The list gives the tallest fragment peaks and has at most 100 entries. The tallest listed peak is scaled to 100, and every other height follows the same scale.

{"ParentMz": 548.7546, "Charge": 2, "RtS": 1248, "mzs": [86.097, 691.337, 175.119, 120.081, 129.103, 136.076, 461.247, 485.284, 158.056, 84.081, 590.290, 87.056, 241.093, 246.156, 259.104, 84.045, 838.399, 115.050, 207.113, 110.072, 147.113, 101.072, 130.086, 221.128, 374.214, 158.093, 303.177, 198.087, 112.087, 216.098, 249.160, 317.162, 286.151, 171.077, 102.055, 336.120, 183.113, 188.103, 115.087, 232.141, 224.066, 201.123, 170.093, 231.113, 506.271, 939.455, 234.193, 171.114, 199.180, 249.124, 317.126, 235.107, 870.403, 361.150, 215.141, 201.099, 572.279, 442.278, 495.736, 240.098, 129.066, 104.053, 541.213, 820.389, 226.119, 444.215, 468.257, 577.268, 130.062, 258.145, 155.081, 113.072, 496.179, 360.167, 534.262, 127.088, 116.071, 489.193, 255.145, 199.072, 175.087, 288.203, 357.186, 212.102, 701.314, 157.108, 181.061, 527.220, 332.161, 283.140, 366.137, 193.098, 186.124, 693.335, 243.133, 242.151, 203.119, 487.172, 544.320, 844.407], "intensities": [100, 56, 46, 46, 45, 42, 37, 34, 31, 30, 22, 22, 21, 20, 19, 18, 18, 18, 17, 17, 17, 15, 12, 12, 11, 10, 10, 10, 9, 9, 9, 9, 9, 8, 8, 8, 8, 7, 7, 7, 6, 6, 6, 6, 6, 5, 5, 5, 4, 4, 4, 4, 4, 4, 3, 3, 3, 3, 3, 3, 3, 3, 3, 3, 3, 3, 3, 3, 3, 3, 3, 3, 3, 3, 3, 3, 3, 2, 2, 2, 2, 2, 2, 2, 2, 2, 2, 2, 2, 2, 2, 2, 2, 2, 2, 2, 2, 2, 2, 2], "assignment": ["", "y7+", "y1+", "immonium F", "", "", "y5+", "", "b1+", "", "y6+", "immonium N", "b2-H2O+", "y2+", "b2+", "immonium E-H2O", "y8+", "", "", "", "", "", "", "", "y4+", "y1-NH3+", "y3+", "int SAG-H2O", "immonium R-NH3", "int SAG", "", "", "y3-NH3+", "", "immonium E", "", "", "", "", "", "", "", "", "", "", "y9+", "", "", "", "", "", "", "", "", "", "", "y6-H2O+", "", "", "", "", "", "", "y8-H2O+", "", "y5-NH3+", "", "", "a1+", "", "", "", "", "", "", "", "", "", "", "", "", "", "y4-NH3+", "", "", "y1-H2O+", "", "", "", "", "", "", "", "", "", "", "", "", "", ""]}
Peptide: [Carbamyl]-NTFTESAGAR - 99%
Mods: carbamylation on the N-terminus | Formula: C44H69N15O18 | Error: +0.1 ppm | Explained intensity: 44% | Bonds covered: 9 of 9 | Protein match: Collagen alpha-1(XII) chain (COL12A1, Q99715) | Position in protein: 229-238 | Species: Homo sapiens | Observed mass: 1095.495 Da | Order taken from the database: none

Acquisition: Sample organism: Homo sapiens. Proteolysis: trypsin. Fragment ions were generated by HCD.